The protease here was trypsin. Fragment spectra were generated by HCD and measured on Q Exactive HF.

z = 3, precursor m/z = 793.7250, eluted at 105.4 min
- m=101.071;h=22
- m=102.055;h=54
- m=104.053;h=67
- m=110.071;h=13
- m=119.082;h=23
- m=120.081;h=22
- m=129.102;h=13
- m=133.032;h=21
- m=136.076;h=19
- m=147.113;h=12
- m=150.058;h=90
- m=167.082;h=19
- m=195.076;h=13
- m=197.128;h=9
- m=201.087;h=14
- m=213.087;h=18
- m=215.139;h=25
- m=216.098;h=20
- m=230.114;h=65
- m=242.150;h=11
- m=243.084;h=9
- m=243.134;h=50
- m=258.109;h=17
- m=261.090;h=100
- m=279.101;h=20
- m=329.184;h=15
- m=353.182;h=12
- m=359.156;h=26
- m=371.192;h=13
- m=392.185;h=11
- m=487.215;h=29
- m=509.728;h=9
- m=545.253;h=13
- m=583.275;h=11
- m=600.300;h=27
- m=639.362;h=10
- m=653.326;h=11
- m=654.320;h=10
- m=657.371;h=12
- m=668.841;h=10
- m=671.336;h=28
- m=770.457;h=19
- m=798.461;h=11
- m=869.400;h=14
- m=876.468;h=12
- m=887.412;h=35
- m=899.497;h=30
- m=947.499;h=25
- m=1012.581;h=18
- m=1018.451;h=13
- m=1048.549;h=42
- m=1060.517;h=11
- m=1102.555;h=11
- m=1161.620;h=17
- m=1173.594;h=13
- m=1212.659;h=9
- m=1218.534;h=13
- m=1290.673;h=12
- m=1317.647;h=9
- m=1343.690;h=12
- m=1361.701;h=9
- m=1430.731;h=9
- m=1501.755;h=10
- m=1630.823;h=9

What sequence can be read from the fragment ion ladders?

The precursor sits at m/z 793.7250 with charge 3+, so the neutral mass is 2378.153 Da.

Beginning at water plus a proton (19.018), read the y ions from the C-terminus:
y1 150.058: +131.040 = M
y2 279.101: +129.043 = E
y3 392.185: +113.084 = L/I
y? 876.468: +484.283 = unidentified residues
y? 947.499: +71.031 = A
y? 1048.549: +101.050 = T
y? 1161.620: +113.071 = L/I
y? 1290.673: +129.053 = E
y? 1361.701: +71.028 = A
Intact peptide (MH+) less the final y ion: 1017.46 = unidentified residues

b ladder, starting at 1.007 for a proton, read from the N-terminus:
b2 230.114: +229.107 = possibly Q + T
b3 359.156: +129.042 = E
b4 487.215: +128.059 = Q
b5 600.300: +113.085 = L/I
b6 671.336: +71.036 = A
b8 887.412: +216.076 = possibly C + L/I, or D + T, or E + S
b9 1018.451: +131.039 = M
b11 1218.534: +200.083 = possibly A + E

Combined: (229.107 Da)EQLA(216.076 Da)MAELTA(484.283 Da)LEM. These steps give only the mass of each gap. L = Leu or Ile.

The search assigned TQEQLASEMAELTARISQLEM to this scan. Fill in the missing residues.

TQ weighs 229.106, for the gap of 229.107.
SE weighs 216.075, for the gap of 216.076.
RISQ weighs 484.276, for the gap of 484.283.
Its calculated mass is 2378.146 Da, and the precursor gives 2378.153.

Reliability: firm
Labelled peaks: [(101.07, "Q immonium"), (102.06, "E immonium"), (104.05, "M immonium"), (150.06, "y1"), (197.13, "int. LT-H2O"), (201.09, "int. AE"), (213.09, "b2-NH3"), (215.14, "int. LT"), (216.10, "int. SQ"), (230.11, "b2"), (242.15, "int. QL"), (243.13, "int. EL"), (258.11, "int. QE"), (261.09, "y2-H2O"), (279.10, "y2"), (329.18, "int. ISQ"), (353.18, "int. EQL-H2O"), (359.16, "b3"), (371.19, "int. EQL"), (392.19, "y3"), (487.22, "b4"), (583.28, "b5-NH3"), (600.30, "b5"), (653.33, "b6-H2O"), (671.34, "b6"), (869.40, "b8-H2O"), (876.47, "y7"), (887.41, "b8"), (947.50, "y8"), (1018.45, "b9"), (1048.55, "y9"), (1161.62, "y10"), (1218.53, "b11"), (1290.67, "y11"), (1343.69, "y12-H2O"), (1361.70, "y12")]